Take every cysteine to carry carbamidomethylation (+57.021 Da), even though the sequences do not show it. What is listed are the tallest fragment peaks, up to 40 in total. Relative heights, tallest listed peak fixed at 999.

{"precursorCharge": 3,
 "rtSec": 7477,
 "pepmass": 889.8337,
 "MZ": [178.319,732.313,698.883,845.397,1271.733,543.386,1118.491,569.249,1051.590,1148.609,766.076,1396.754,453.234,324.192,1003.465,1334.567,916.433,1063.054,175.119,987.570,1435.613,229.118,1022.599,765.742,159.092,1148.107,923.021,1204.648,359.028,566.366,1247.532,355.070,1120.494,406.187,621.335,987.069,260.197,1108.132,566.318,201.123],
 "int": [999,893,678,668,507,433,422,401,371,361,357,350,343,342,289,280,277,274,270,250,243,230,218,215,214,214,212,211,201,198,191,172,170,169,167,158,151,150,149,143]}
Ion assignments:
- 260.197: y2
- 324.192: b3
- 453.234: b4
- 543.386: y5
- 566.318: b5
- 698.883: y12^2
- 923.021: y16^2
- 987.069: y17^2
- 987.570: y17^2 isotope
- 1022.599: y9
- 1051.590: y18^2
- 1063.054: b18^2
- 1108.132: y19^2
- 1148.107: b20^2
- 1148.609: b20^2 isotope
- 1204.648: b21^2
- 1271.733: b11
- 1396.754: y12
Candidates: {"(-17.03)-QLVEIEKVVLHPNYHQVDIGLIK": 0.90}
Modified residues: cyclisation to pyroglutamate on the N-terminus
Molecular formula: C124H199N31O34
Calculated monoisotopic mass: 2666.4796 Da
Precursor error: -0.1 ppm
Share of listed intensity explained: 43%
Backbone bonds with an ion: 10 of 22
Source protein: Haptoglobin-related protein (HPR, P00739)
Location: 171-193
Species: Homo sapiens
Stretches of unproven order: Q1-V3, V8-H11, P12-Y14, H15-D18, I19-G20, I22-K23

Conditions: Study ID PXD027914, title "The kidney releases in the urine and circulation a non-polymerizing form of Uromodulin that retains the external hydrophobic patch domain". The sample material stems from Homo sapiens. Conditions of this sample: method: Orbitrap Fusion Lumos, trypsin digest, EThcD. Protease: trypsin. Fragmentation by HCD.